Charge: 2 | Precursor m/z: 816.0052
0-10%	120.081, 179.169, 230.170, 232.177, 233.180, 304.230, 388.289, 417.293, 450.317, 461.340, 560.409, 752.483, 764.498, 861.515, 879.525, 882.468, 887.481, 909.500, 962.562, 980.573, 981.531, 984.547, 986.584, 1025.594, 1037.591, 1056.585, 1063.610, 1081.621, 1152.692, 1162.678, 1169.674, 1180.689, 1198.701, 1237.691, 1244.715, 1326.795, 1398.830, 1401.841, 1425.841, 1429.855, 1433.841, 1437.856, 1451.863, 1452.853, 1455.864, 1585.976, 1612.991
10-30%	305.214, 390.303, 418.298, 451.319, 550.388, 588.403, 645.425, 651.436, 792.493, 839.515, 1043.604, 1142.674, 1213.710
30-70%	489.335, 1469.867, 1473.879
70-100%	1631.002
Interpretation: (tmtpro)-LAVGFSTTVK(tmtpro) 99%
Modified residues: a TMTpro tag on the N-terminus and a TMTpro tag on K10; Monoisotopic mass: 1629.9951 Da; Mass error: +0.5 ppm; Intensity explained: 69%; Residues the ladder does not order: none
What each peak is:
* 451.319 = y1
* 550.388 = y2
* 651.436 = y3
* 752.483 = y4
* 839.515 = y5
* 986.584 = y6
* 1043.604 = y7
* 1142.674 = y8
* 1213.710 = y9
* 418.298 = b1
* 489.335 = b2
* 588.403 = b3
* 645.425 = b4
* 792.493 = b5
* 879.525 = b6
* 980.573 = b7
* 1081.621 = b8
* 1180.689 = b9
* 1025.594 = y7-H2O
* 861.515 = b6-H2O
* 962.562 = b7-H2O
* 1063.610 = b8-H2O
* 1162.678 = b9-H2O
* 390.303 = a1
* 461.340 = a2
* 560.409 = a3
* 764.498 = a5
* 1152.692 = a9
* 1631.002 = p
* 120.081 = imm F
* 305.214 = cleaved tag

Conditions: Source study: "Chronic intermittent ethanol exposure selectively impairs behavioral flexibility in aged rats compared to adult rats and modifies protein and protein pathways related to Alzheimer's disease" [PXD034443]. The sample analysed here came from Rattus norvegicus. Conditions of this sample: material: hippocampus; time: aged (70 weeks old at start); tmt mix: ethanol gavage and water gavage rats; fraction: 21. Protease: trypsin. Spectra were acquired on Q Exactive HF.